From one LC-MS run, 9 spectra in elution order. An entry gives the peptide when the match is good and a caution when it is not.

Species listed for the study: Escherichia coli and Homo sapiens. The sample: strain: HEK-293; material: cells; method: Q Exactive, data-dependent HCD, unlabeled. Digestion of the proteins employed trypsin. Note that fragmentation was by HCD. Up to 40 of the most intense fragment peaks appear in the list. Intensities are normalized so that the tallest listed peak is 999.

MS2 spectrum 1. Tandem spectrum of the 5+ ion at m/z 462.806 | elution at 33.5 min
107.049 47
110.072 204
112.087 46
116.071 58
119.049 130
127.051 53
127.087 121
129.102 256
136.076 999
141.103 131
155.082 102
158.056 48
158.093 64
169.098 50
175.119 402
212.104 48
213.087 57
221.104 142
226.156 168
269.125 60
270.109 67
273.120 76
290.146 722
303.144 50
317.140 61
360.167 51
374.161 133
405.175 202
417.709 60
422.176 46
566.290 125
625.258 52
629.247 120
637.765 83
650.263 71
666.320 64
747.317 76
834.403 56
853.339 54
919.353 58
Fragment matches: {"175.119": "y1", "290.146": "y2", "405.175": "y3", "625.258": "y5", "853.339": "y8", "169.098": "b2", "566.290": "b6", "834.403": "b10", "417.709": "b10^2", "158.093": "y1-NH3", "273.120": "y2-NH3", "141.103": "a2", "127.087": "int. GP-CO", "155.082": "int. GP", "212.104": "int. GPG", "213.087": "int. PD", "226.156": "int. PK", "269.125": "int. GPGG", "270.109": "int. PDG", "110.072": "H immonium", "112.087": "R-NH3 immonium", "136.076": "Y immonium"}
Top candidate: APKPDGPGGGPGGSH[Carbamidomethyl]MGGNYGDDR 0.20 / APKPDGPGGGPGGSHM[Carbamidomethyl]GGNYGDDR 0.10 / [Carbamidomethyl]-APKPDGPGGGPGGSHMGGNYGDDR 0.05
Positional isomers that this scan does not fully resolve.
Neutral mass: 2308.994 Da

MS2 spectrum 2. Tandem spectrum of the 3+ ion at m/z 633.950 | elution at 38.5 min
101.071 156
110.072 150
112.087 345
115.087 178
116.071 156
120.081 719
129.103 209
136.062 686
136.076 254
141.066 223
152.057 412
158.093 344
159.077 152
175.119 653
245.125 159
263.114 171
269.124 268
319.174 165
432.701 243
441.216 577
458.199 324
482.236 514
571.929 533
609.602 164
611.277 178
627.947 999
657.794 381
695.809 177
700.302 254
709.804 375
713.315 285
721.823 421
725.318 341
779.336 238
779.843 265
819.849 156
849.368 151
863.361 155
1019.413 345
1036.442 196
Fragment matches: {"175.119": "y1", "319.174": "y3", "482.236": "y4", "611.277": "y5", "725.318": "y6", "441.216": "y7^2", "657.794": "y12^2", "721.823": "y13^2", "779.336": "y14^2", "571.929": "y15^3", "458.199": "b3", "700.302": "b6", "1019.413": "b9", "709.804": "b12^2", "819.849": "b14^2", "863.361": "b15^2", "158.093": "y1-NH3", "245.125": "y2-NH3", "432.701": "y7-NH3^2", "1036.442": "y9-NH3", "713.315": "y13-NH3^2", "159.077": "a1", "627.947": "prec-H2O^3", "101.071": "Q immonium", "112.087": "R-NH3 immonium", "120.081": "F immonium", "136.076": "Y immonium", "779.843": "y14^2 13C"}
Top candidate: [Carbamidomethyl]-ERDQGGFGDRNEYGSR 0.50 / E[Carbamidomethyl]RDQGGFGDRNEYGSR 0.15
Positional isomers that this scan does not fully resolve.
Neutral mass: 1898.828 Da

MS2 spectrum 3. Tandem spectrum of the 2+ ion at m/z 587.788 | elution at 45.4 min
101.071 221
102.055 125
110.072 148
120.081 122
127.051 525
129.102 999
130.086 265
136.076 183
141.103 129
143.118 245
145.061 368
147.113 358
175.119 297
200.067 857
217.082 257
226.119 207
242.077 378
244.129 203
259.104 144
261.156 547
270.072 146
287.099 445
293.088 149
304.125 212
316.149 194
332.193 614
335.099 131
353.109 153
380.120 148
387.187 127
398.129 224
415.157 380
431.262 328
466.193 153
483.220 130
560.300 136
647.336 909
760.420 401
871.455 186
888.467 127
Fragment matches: {"147.113": "y1", "261.156": "y2", "332.193": "y3", "431.262": "y4", "560.300": "y5", "647.336": "y6", "760.420": "y7", "287.099": "b2", "415.157": "b3", "129.102": "y1-H2O", "130.086": "y1-NH3", "244.129": "y2-NH3", "871.455": "y8-NH3", "270.072": "b2-NH3", "398.129": "b3-NH3", "145.061": "a1", "259.104": "a2", "217.082": "int. SE", "316.149": "int. SEV", "387.187": "int. SEVA", "101.071": "Q immonium", "102.055": "E immonium"}
Top candidate: [Carbamidomethyl]-DNQLSEVANK 0.50 / D[Carbamidomethyl]NQLSEVANK 0.15
Positional isomers that this scan does not fully resolve.
Neutral mass: 1173.561 Da

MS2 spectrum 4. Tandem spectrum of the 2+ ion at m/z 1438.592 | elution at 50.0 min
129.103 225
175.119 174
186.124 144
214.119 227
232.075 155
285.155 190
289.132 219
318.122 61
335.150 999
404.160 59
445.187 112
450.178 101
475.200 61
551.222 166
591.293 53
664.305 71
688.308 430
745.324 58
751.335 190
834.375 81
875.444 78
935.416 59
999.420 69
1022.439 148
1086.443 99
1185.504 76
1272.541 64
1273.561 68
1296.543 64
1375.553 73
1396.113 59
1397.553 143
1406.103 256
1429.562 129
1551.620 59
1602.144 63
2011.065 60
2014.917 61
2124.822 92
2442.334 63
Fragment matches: {"175.119": "y1", "335.150": "y2", "450.178": "y3", "551.222": "y4", "664.305": "y5", "751.335": "y6", "999.420": "y8", "1086.443": "y9", "214.119": "b2", "285.155": "b3", "445.187": "b4", "688.308": "b6", "745.324": "b7", "2124.822": "b18", "318.122": "y2-NH3", "834.375": "y7-CH4SO", "186.124": "a2", "1429.562": "prec-NH3^2", "232.075": "int. AC[Carbamidomethyl]", "289.132": "int. C[Carbamidomethyl]K", "404.160": "int. C[Carbamidomethyl]KN[Deamidated]"}
Top candidate: NVAC[Carbamidomethyl]KN[Deamidated]GQTNC[Carbamidomethyl]YQSYSTM[Oxidation]SITDC[Carbamidomethyl]R at M+1 0.90
Modified residues: carbamidomethylation on C4, deamidation on N6, carbamidomethylation on C11, oxidation on M18 and carbamidomethylation on C23; Theoretical neutral mass: 2874.1677 Da; Intensity explained: 69%; Protein match: Ribonuclease pancreatic (RNASE1, P61823); Neutral mass: 2875.169 Da (M+1 peak)

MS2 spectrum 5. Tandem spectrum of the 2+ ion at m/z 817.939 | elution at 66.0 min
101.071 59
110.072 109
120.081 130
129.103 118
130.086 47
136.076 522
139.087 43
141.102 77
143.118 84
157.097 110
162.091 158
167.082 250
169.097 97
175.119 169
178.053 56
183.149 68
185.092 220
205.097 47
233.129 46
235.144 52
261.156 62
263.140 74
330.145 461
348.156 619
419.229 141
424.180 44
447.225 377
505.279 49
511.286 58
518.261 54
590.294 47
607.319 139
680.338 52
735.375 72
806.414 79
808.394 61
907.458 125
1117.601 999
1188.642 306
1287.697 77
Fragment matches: {"175.119": "y1", "607.319": "y5", "735.375": "y6", "806.414": "y7", "907.458": "y8", "1117.601": "y10", "1188.642": "y11", "1287.697": "y12", "185.092": "b2", "348.156": "b3", "447.225": "b4", "518.261": "b5", "590.294": "y5-NH3", "167.082": "b2-H2O", "330.145": "b3-H2O", "157.097": "a2", "419.229": "a4", "141.102": "int. AP-CO", "169.097": "int. AP", "235.144": "int. YV-CO", "263.140": "int. YV", "511.286": "int. PLTAQ", "101.071": "Q immonium", "136.076": "Y immonium"}
Top candidate: [Delta:H(2)C(2)]-ASYVAPLTAQPATYR 0.90
Modified residues: an acetaldehyde adduct on the N-terminus; Theoretical neutral mass: 1633.8464 Da; Intensity explained: 82%; Protein match: RNA-binding protein 14 (RBM14, Q96PK6); Neutral mass: 1633.863 Da

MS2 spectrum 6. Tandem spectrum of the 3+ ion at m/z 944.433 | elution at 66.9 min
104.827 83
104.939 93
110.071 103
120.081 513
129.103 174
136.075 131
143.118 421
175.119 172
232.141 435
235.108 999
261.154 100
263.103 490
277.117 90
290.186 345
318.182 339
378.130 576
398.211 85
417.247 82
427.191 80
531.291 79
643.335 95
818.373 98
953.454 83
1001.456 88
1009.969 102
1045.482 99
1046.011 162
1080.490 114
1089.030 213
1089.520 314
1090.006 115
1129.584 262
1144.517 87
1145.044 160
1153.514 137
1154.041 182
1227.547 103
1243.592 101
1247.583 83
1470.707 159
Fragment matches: {"261.154": "y2", "398.211": "y3", "953.454": "y15^2", "1046.011": "y17^2", "1089.520": "y18^2", "1154.041": "y19^2", "1227.547": "y20^2", "263.103": "b2", "378.130": "b3", "129.103": "y1-H2O", "1001.456": "y16-H2O^2", "1080.490": "y18-H2O^2", "1145.044": "y19-H2O^2", "235.108": "a2", "277.117": "int. FE", "110.071": "H immonium", "120.081": "F immonium"}
Top candidate: DFDFESANAQFN[Deamidated]KEEIDREFHNK 0.65 / DFDFESANAQ[Deamidated]FNKEEIDREFHNK 0.10 / DFDFESAN[Deamidated]AQFNKEEIDREFHNK 0.05
Positional isomers that this scan does not fully resolve.
Protein match: Protein LSM14 homolog A (LSM14A, Q8ND56); Neutral mass: 2830.277 Da

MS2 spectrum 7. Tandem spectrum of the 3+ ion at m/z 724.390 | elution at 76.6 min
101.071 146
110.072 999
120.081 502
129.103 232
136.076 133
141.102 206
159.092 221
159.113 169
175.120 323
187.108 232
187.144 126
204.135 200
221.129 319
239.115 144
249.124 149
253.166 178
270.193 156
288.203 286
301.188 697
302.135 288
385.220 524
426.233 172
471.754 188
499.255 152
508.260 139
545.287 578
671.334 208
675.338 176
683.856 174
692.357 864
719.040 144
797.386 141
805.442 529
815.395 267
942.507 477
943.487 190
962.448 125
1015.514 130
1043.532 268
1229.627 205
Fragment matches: {"175.120": "y1", "545.287": "y4", "692.357": "y5", "805.442": "y6", "942.507": "y7", "471.754": "y7^2", "1043.532": "y8", "270.193": "b2", "385.220": "b3", "499.255": "b5", "815.395": "b8", "1015.514": "b10", "508.260": "b10^2", "1229.627": "b12", "683.856": "b13^2", "675.338": "y5-NH3", "253.166": "b2-NH3", "797.386": "b8-H2O", "159.113": "int. SV-CO", "187.108": "int. SV", "239.115": "int. TH", "101.071": "Q immonium", "110.072": "H immonium", "120.081": "F immonium"}
Top candidate: LRN[Deamidated]GGTQSVTLTHLFPLC[Carbamidomethyl]R 0.95
Modified residues: deamidation on N3 and carbamidomethylation on C18; Theoretical neutral mass: 2170.1317 Da; Intensity explained: 67%; Protein match: Helicase MOV-10 (MOV10, Q9HCE1); Neutral mass: 2170.148 Da

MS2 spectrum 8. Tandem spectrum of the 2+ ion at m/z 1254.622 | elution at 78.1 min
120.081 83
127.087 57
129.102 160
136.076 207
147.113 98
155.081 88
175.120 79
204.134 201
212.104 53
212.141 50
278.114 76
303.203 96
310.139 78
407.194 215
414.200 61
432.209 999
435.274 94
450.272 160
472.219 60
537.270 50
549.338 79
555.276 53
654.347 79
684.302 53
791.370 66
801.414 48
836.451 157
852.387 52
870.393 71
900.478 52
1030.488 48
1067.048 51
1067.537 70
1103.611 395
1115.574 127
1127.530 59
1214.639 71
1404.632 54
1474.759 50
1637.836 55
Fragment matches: {"147.113": "y1", "204.134": "y2", "303.203": "y3", "450.272": "y4", "549.338": "y5", "836.451": "y8", "1103.611": "y11", "1067.048": "y21^2", "1115.574": "y22^2", "278.114": "b3", "472.219": "b5", "684.302": "b7", "870.393": "b9", "1404.632": "b14", "129.102": "y1-H2O", "1214.639": "y12-NH3", "852.387": "b9-H2O", "127.087": "int. GP-CO", "155.081": "int. GP", "212.104": "int. GGP", "310.139": "int. PPD", "407.194": "int. PPPD", "555.276": "int. PGIGTE", "120.081": "F immonium", "136.076": "Y immonium"}
Top candidate: YGGPPPDSVYSGVQPGIGTEVFVGK at M+1 0.90
Modified residues: none; Theoretical neutral mass: 2506.2380 Da; Intensity explained: 60%; Protein match: Heterogeneous nuclear ribonucleoprotein R (HNRNPR, O43390); Neutral mass: 2507.229 Da (M+1 peak)

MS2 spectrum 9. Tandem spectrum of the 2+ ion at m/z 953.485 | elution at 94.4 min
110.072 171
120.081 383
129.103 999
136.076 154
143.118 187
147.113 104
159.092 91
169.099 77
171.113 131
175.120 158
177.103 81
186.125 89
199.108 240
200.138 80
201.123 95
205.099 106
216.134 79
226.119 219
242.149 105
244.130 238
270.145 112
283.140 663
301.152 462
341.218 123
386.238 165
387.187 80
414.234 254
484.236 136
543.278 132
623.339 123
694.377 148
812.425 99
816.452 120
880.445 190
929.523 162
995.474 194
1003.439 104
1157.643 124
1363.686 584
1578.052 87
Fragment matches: {"147.113": "y1", "623.339": "y5", "694.377": "y6", "880.445": "y7", "995.474": "y8", "1363.686": "y12", "244.130": "b2", "301.152": "b3", "414.234": "b4", "543.278": "b5", "812.425": "b8", "226.119": "b2-H2O", "283.140": "b3-H2O", "129.103": "a1", "216.134": "a2", "386.238": "a4", "143.118": "int. GL-CO", "169.099": "int. PA", "171.113": "int. GL", "201.123": "int. TV", "270.145": "int. PAT", "387.187": "int. SGLE", "484.236": "int. PATVD", "120.081": "F immonium", "159.092": "W immonium"}
Top candidate: [Carbamidomethyl]-VSGLEPATVDWAFDLTK 0.75
Neutral mass: 1904.955 Da